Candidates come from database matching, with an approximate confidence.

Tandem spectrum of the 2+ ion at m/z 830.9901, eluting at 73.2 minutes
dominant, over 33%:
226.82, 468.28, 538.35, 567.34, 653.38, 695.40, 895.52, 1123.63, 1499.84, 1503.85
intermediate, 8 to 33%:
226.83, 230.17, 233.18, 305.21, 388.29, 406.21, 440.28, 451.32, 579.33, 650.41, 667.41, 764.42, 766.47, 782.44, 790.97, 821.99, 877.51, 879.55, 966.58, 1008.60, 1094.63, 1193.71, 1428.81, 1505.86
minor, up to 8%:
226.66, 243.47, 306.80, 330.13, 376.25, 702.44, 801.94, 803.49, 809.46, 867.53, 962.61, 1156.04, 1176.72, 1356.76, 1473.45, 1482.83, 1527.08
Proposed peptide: [TMTpro]-YVQSLIDSK[TMTpro] 0.99
Modified residues: a TMTpro tag on the N-terminus and a TMTpro tag on K9
Molecular formula: C63[13C]14H127N13[15N]4O22
Mass error: -2.2 ppm
Matched intensity: 58%
Backbone bonds with an ion: 8 of 8
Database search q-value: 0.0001
Order taken from the database: none
Peak identities: 305.21: tag ion, 440.28: y5++, 451.32: y1, 468.28: b1, 538.35: y2, 567.34: b2, 653.38: y3, 667.41: a3, 695.40: b3, 764.42: b4-H2O, 766.47: y4, 782.44: b4, 821.99: parent-H2O++, 867.53: a5, 877.51: b5-H2O, 879.55: y5, 895.52: b5, 966.58: y6, 1008.60: b6, 1094.63: y7, 1123.63: b7, 1193.71: y8

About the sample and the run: Source organism: Bdellovibrio bacteriovorus HD100. The sample: strain: HD100 and K-12 MG1655; material: cell pellet; genotype: wild type; medium: Ca/HEPES buffer. Cleaved with trypsin. Instrument of acquisition: Orbitrap Fusion Lumos.